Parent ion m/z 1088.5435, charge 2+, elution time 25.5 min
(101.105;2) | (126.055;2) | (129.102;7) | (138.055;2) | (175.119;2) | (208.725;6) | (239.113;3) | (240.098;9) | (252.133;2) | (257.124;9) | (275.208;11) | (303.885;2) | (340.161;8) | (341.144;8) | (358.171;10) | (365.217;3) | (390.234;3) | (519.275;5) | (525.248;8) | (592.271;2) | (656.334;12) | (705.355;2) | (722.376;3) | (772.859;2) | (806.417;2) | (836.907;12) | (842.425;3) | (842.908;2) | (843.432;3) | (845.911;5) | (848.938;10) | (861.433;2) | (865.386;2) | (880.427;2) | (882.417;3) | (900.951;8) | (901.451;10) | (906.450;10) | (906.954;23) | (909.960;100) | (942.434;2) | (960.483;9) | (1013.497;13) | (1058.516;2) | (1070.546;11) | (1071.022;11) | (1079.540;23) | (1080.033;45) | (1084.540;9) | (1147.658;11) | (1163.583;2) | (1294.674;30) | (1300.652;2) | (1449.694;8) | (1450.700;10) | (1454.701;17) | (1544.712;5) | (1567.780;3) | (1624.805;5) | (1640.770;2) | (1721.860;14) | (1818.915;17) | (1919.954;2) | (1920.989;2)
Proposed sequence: QQTPPGLC(+57.02)PLAGNSVHEDKK (0.99)
Formula: C92H150N28O31S; Precursor mass error: -0.8 ppm; Cleavages seen: 13 of 19; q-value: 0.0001; From protein: Oligoribonuclease, mitochondrial (REXO2, Q9Y3B8); Residues: 130-149; Species: Homo sapiens; Stretches of unproven order: P9-L10, G12-V15
Identified fragments:
275.208 → y2
390.234 → y3
519.275 → y4
656.334 → y5
1013.497 → y9
1084.540 → y10
1294.674 → y12
1454.701 → y13
1567.780 → y14
1624.805 → y15
1721.860 → y16
861.433 → y16^2+
1818.915 → y17
909.960 → y17^2+
1919.954 → y18
960.483 → y18^2+
257.124 → b2
358.171 → b3
722.376 → b7
882.417 → b8
1163.583 → b11
129.102 → y1-H2O
900.951 → y17-H2O^2+
901.451 → y17-NH3^2+
239.113 → b2-H2O
240.098 → b2-NH3
340.161 → b3-H2O
341.144 → b3-NH3
592.271 → b6-NH3
705.355 → b7-NH3
865.386 → b8-NH3
1640.770 → b16-NH3
942.434 → b18-H2O^2+
1079.540 → p-H2O^2+
1080.033 → p-NH3^2+
252.133 → int(PPG)
365.217 → int(PPGL)
525.248 → int(PPGLC(+57.02))

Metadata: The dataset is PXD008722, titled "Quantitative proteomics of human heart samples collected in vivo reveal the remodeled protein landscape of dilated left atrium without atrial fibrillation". The biological material was derived from Homo sapiens. Experimental condition: material: right atrium biopsy; clinical group: mitral valve regurgitation; fraction: 10. Enzyme: trypsin. The mass spectrometer used was Q Exactive, with HCD as the fragmentation method.